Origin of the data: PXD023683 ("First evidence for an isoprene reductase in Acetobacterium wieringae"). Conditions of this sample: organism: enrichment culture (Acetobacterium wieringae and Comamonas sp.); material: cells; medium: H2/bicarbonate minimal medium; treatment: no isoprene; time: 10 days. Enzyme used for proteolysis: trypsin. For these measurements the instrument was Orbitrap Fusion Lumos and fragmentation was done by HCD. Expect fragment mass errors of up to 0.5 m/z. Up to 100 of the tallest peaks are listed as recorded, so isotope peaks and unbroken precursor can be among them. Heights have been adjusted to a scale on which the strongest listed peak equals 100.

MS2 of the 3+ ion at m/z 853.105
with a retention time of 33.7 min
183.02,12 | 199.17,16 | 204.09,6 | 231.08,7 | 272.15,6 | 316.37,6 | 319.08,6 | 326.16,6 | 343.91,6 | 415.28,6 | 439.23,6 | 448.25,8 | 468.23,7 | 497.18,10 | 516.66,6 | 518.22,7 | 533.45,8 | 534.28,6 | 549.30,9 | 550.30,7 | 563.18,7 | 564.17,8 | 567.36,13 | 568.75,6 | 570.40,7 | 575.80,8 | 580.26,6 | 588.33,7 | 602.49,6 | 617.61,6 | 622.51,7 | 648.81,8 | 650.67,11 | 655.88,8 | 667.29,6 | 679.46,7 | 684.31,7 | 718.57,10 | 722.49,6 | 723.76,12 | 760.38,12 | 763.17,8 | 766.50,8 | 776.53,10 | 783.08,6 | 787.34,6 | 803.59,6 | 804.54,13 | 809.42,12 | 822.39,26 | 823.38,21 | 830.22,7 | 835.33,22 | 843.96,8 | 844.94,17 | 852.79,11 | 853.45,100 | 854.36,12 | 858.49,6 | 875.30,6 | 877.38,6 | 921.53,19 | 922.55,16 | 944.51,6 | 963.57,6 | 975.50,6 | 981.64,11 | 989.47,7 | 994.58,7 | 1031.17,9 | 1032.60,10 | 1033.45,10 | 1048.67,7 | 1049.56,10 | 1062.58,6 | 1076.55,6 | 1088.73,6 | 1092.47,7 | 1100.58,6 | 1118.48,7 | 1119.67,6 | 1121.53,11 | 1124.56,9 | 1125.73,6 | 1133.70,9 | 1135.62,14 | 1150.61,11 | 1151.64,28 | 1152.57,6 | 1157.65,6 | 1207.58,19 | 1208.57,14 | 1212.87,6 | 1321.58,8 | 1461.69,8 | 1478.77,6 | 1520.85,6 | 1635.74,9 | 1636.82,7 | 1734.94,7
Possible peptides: {"GAQPIIDKVN[+0.9840]SILGTQVGDTTEDGK": "good"}
Mods: deamidation on N10 | Chemical formula: C108H181N29O42 | Calculated mass: 2556.2919 Da | Measured neutral mass: 2556.293 Da | Order taken from the database: G1-I6, D7-K8, G18-T20, G24-K25
Identified fragments: 822.39 -> y8; 1207.58 -> y12; 921.53 -> y9; 1208.57 -> y12 13C; 1150.61 -> y11; 1049.56 -> y10; 1124.56 -> b11; 1635.74 -> y16; 549.30 -> y5; 575.80 -> y11++; 448.25 -> y4; 989.47 -> y19++; 1734.94 -> y17; 319.08 -> y3; 1520.85 -> y15; 1125.73 -> b11 13C; 204.09 -> y2; 580.26 -> b6